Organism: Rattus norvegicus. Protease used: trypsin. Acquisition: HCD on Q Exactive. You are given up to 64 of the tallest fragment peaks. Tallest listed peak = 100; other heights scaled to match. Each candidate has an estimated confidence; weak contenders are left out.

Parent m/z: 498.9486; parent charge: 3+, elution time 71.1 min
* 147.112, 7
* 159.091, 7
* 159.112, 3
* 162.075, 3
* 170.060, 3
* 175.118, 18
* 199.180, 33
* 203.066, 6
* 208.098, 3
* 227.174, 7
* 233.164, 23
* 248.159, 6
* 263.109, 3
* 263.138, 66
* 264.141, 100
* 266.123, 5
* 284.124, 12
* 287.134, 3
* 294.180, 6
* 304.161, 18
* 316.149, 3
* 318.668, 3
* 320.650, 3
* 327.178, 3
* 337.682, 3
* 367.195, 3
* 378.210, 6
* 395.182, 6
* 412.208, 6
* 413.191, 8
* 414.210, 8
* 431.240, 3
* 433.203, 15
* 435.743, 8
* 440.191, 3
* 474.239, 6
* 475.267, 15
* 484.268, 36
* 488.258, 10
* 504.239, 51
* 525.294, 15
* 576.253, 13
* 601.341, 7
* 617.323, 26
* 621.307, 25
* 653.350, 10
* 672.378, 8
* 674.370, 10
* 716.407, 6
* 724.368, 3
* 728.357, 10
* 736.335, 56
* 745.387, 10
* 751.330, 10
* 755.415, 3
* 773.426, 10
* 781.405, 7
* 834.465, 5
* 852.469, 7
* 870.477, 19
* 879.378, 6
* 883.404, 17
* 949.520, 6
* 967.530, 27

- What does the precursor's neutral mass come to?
  1493.824 Da, i.e. (m/z − 1.00728) × 3.

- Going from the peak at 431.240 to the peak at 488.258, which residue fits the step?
  The gap equals 57.018 and corresponds to glycine (G), which has a residue mass of 57.021.

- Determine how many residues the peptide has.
  14 amino acid residues.

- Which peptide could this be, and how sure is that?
  1) LLDSVPPTAIGHFK | 99%

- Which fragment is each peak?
  147.112 [y1]; 294.180 [y2]; 431.240 [y3]; 488.258 [y4]; 601.341 [y5]; 672.378 [y6]; 773.426 [y7]; 870.477 [y8]; 435.743 [y8++]; 967.530 [y9]; 484.268 [y9++]; 227.174 [b2]; 414.210 [y3-NH3]; 755.415 [y7-H2O]; 378.210 [y7-H2O++]; 852.469 [y8-H2O]; 949.520 [y9-H2O]; 475.267 [y9-H2O++]; 525.294 [y10-NH3++]; 199.180 [a2]; 316.149 [internal LDS]; 367.195 [internal PPTA]
Likely interfering peptide: LFDFNNAR (2+), giving 175.118 [y1]; 474.239 [y4]; 621.307 [y5]; 736.335 [y6]; 883.404 [y7]